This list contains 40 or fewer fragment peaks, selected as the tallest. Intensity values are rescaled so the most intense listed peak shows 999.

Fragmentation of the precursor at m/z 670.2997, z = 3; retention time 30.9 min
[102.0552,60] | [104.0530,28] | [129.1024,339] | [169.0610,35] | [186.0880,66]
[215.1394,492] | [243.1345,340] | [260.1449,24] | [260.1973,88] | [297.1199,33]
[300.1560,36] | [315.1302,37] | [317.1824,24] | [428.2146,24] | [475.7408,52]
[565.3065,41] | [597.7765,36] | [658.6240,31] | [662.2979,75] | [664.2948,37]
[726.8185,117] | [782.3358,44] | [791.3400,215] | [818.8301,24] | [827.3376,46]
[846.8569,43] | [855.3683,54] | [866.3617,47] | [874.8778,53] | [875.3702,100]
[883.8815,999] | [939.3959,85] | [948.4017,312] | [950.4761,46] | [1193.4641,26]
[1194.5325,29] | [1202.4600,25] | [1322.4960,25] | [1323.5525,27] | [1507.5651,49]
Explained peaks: 102.0552 (immonium E), 104.0530 (immonium M), 186.0880 (int. GQ), 215.1394 (a2), 243.1345 (b2), 260.1449 (int. MK), 260.1973 (y2), 297.1199 (int. EGQ-18), 300.1560 (b3), 315.1302 (int. EGQ), 428.2146 (b4), 475.7408 (y8(2+)), 565.3065 (y5), 597.7765 (y10(2+)), 662.2979 (y11(2+)), 664.2948 (p-18(3+)), 726.8185 (y12(2+)), 782.3358 (y13-18(2+)), 791.3400 (y13(2+)), 846.8569 (y14-17(2+)), 855.3683 (y14(2+)), 874.8778 (y15-18(2+)), 875.3702 (y15-17(2+)), 883.8815 (y15(2+)), 939.3959 (b16(2+)), 948.4017 (y16(2+)), 950.4761 (y8)
ID: LEGQEEEEDNRDSSMKL
How sure: 0.99
Calculated mass: 2007.8691 Da
Bonds covered: 11 of 16
Protein match: Chromogranin-A (CHGA, P10645)
Position in protein: 358-374
Measured neutral mass: 2007.877 Da
Order taken from the database: E8-D9, N10-D12, S13-M15

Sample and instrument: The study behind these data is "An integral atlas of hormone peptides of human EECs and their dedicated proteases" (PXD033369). Source organism: Homo sapiens. Recorded for this sample: genotype: wild type. Protease: none. Spectrometer: Orbitrap Exploris 480.